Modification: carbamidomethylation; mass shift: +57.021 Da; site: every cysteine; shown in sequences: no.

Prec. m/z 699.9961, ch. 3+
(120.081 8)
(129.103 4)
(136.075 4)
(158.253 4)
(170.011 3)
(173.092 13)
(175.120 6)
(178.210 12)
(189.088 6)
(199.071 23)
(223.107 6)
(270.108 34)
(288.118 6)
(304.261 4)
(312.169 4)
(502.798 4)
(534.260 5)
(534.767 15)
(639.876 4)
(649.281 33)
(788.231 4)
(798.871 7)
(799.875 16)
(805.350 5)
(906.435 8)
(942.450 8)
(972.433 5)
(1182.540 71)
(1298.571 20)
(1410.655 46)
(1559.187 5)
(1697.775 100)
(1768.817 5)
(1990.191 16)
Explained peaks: 136.075 is imm. Y | 173.092 is int. TA | 175.120 is y1 | 189.088 is a2 | 199.071 is b2-18 | 270.108 is b3-18 | 288.118 is b3 | 312.169 is y4^2 | 534.260 is y8^2 | 649.281 is y10^2 | 798.871 is y12^2 | 1182.540 is y9 | 1410.655 is y11 | 1697.775 is y13
Candidates:
  DTAITWLN(+0.98)DLESDERYR 98%
Modifications: deamidation on N8 | Theoretical neutral mass: 2096.9651 Da | Explained intensity: 70% | Bond coverage: 9 of 16 | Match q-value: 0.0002 | Protein: UDP-glucose:glycoprotein glucosyltransferase (LOC113492729, A0A7E5VCZ8) | Residues: 462-478 | Measured neutral mass: 2096.966 Da

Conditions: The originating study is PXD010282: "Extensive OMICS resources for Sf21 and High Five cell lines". The study covers Spodoptera frugiperda and Trichoplusia ni. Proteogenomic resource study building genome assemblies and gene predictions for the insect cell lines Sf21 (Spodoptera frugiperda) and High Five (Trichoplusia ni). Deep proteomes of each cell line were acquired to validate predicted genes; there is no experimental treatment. Sample conditions: strain: High Five; material: cells; extract: tryptic peptides, high pH reversed-phase prefractionated; method: MaxQuant Andromeda peak list, HCD FTMS. Peptides were produced with trypsin as the protease. The peak lists were processed by MaxQuant, which moves fragments of known charge to their 1+ m/z.